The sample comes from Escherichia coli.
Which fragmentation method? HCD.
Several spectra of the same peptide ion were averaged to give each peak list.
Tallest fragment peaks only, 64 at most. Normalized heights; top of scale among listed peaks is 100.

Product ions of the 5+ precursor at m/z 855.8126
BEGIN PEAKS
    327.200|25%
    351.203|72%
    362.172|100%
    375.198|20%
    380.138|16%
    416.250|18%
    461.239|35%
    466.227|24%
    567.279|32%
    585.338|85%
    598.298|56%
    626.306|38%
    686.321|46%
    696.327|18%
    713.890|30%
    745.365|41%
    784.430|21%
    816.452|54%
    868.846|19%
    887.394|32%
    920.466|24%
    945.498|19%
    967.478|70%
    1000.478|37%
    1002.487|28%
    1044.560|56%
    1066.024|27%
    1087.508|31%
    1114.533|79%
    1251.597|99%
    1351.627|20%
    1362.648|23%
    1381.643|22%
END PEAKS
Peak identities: 327.200 (int. GIVG); 375.198 (y4); 380.138 (int. SYE); 585.338 (y6); 686.321 (b7); 784.430 (y8); 887.394 (b10); 920.466 (y18 2+); 1000.478 (b11); 1066.024 (y21 2+); 1087.508 (b12)
Hits: {"RSNGDGVGGSISYEYEGFGIVGAYGAADRTNLQEAQPLGNGK": "60%", "something unlisted": "40%"}